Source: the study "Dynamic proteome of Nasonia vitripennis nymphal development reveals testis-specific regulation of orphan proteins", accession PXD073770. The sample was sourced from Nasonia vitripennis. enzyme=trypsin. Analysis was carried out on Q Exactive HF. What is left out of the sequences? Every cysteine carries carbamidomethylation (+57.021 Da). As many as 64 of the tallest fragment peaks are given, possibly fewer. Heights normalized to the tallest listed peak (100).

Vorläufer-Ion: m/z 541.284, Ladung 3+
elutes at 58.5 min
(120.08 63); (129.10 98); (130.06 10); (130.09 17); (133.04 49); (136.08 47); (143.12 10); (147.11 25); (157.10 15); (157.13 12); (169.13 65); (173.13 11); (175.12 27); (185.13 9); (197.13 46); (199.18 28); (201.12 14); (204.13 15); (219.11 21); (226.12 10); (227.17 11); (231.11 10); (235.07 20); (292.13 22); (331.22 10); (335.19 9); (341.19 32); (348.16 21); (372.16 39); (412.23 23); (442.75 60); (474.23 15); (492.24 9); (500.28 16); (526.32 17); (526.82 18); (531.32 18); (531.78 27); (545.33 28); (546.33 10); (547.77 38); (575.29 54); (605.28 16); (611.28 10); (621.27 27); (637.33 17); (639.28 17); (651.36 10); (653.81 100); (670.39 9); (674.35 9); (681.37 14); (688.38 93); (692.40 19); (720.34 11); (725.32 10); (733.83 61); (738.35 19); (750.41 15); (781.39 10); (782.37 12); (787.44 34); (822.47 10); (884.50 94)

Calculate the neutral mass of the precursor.
The calculation (m/z − 1.00728) × 3 returns 1620.830 Da.

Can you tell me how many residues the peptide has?
Peptide length = 15 residues.

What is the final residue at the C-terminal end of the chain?
Lysine (K).

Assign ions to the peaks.
y(1)-H2O	129.10
y(8)	884.50
y(6)	688.38
y(8)²⁺	442.75
y(5)	575.29
imm. Y	136.08
y(7)	787.44
y(3)	341.19
b(6)-H2O	621.27
y(1)	147.11
y(4)	412.23
int YGA	292.13
b(3)	348.16
b(2)	235.07
b(7)	738.35
b(6)	639.28
y(1)-NH3	130.09
y(2)	204.13
int PVLYAH	681.37
b(7)-H2O	720.34
a(6)	611.28

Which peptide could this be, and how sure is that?
M(+15.99)SLYGAVPVLYAHGK [confident, 99%]